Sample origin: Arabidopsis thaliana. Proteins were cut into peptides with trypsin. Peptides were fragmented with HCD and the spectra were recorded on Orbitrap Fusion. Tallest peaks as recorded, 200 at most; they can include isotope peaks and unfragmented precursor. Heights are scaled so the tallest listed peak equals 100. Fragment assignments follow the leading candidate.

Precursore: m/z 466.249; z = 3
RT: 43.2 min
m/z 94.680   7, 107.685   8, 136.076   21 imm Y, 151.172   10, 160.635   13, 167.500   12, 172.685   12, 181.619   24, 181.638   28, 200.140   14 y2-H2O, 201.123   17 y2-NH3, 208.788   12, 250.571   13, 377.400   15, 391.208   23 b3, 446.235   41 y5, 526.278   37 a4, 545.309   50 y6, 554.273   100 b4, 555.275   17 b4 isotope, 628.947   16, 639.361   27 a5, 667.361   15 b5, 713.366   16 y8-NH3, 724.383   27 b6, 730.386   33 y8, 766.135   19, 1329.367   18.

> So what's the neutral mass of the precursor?
Applying (m/z − 1.00728) × 3 yields 1395.725 Da.

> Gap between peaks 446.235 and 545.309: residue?
Observed difference: 99.074. Matching residue: valine (V). Residue mass: 99.068.

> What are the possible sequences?
RSFYLGQVGNGAK
P(correct): 0.99

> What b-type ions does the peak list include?
b3, b4, b5 and b6.